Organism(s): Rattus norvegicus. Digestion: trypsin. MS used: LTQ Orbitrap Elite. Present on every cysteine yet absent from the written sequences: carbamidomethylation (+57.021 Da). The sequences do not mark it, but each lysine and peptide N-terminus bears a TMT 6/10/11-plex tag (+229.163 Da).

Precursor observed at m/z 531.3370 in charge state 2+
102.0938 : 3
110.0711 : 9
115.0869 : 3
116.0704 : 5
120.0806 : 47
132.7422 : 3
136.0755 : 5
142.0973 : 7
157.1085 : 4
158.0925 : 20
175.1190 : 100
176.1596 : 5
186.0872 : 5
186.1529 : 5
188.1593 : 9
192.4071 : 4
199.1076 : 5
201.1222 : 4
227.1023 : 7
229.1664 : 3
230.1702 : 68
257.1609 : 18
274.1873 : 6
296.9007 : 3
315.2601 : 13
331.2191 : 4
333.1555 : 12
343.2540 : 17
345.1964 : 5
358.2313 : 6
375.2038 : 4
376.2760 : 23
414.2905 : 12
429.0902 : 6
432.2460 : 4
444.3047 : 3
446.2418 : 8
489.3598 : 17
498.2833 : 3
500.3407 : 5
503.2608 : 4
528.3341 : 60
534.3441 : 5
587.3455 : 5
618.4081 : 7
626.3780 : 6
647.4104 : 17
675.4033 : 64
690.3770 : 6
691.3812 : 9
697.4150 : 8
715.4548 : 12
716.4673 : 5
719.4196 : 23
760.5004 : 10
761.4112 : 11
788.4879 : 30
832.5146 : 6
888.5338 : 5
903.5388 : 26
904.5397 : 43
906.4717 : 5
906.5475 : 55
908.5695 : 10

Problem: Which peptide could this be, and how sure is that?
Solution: LANFLVR
Conf.: 0.99

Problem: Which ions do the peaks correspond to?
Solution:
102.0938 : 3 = ?
110.0711 : 9 = ?
115.0869 : 3 = ?
116.0704 : 5 = ?
120.0806 : 47 = immonium F
132.7422 : 3 = ?
136.0755 : 5 = ?
142.0973 : 7 = ?
157.1085 : 4 = y1-H2O
158.0925 : 20 = y1-NH3
175.1190 : 100 = y1
176.1596 : 5 = ?
186.0872 : 5 = internal AN
186.1529 : 5 = ?
188.1593 : 9 = ?
192.4071 : 4 = ?
199.1076 : 5 = ?
201.1222 : 4 = ?
227.1023 : 7 = ?
229.1664 : 3 = ?
230.1702 : 68 = whole tag
257.1609 : 18 = y2-NH3
274.1873 : 6 = y2
296.9007 : 3 = ?
315.2601 : 13 = a1
331.2191 : 4 = ?
333.1555 : 12 = internal ANF
343.2540 : 17 = b1
345.1964 : 5 = ?
358.2313 : 6 = ?
375.2038 : 4 = internal NFL
376.2760 : 23 = ?
414.2905 : 12 = b2
429.0902 : 6 = ?
432.2460 : 4 = ?
444.3047 : 3 = ?
446.2418 : 8 = internal ANFL
489.3598 : 17 = ?
498.2833 : 3 = ?
500.3407 : 5 = a3
503.2608 : 4 = ?
528.3341 : 60 = b3
534.3441 : 5 = y4
587.3455 : 5 = ?
618.4081 : 7 = ?
626.3780 : 6 = ?
647.4104 : 17 = a4
675.4033 : 64 = b4
690.3770 : 6 = ?
691.3812 : 9 = ?
697.4150 : 8 = ?
715.4548 : 12 = ?
716.4673 : 5 = ?
719.4196 : 23 = y6
760.5004 : 10 = ?
761.4112 : 11 = ?
788.4879 : 30 = b5
832.5146 : 6 = ?
888.5338 : 5 = ?
903.5388 : 26 = ?
904.5397 : 43 = ?
906.4717 : 5 = ?
906.5475 : 55 = ?
908.5695 : 10 = ?